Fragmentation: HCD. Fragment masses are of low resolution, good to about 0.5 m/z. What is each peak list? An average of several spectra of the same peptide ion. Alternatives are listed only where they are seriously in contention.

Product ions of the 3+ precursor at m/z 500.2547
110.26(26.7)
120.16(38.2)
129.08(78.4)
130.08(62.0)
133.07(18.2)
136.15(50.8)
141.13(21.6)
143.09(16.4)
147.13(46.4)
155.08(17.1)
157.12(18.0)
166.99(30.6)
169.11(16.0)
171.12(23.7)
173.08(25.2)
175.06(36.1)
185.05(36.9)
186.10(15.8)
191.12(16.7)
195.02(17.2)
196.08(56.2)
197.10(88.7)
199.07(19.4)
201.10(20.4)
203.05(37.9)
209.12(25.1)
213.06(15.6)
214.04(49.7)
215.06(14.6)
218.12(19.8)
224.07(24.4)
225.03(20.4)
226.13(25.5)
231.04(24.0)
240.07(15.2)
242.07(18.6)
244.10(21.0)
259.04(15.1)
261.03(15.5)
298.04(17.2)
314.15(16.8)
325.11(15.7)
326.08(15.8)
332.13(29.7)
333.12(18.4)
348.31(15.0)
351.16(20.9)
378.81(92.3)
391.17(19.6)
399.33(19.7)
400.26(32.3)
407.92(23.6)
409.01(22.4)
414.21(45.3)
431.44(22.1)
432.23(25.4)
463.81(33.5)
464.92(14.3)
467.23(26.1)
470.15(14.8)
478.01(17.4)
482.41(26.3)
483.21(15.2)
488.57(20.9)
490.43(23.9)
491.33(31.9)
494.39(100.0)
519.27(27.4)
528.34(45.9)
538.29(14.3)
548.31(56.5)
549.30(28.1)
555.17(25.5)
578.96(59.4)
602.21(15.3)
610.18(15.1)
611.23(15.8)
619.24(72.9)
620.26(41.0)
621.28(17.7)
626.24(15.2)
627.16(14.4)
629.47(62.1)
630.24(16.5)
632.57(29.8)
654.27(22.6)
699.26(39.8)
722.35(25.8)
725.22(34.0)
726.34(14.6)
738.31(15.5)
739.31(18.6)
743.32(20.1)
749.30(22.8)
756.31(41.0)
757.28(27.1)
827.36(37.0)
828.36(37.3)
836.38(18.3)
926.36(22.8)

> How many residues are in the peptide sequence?
A total of 14 residues.

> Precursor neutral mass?
The value is 1497.742 Da, the product of (m/z − 1.00728) and 3.

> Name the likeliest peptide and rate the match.
QLTTEVAHASENAK (99%)

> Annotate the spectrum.
* 129.08 = y1-18
* 147.13 = y1
* 201.10 = y2-17
* 214.04 = a2
* 218.12 = y2
* 224.07 = b2-18
* 242.07 = b2
* 314.15 = y3-18
* 325.11 = b3-18
* 332.13 = y3
* 378.81 = y7^2
* 414.21 = y8^2
* 463.81 = y9^2
* 494.39 = parent-18^3
* 528.34 = y10^2
* 548.31 = y5
* 578.96 = y11^2
* 602.21 = y6-17
* 619.24 = y6
* 629.47 = y12^2
* 654.27 = b6-18
* 743.32 = b7
* 756.31 = y7
* 827.36 = y8
* 926.36 = y9

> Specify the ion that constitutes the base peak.
The signal at m/z 494.39 corresponds to parent-18^3, namely the whole peptide after loss of water.

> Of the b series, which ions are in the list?
b2 and b7.

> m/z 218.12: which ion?
m/z: 218.12 | Ion: y2 | Description: the last 2 residues (AK), charge 1+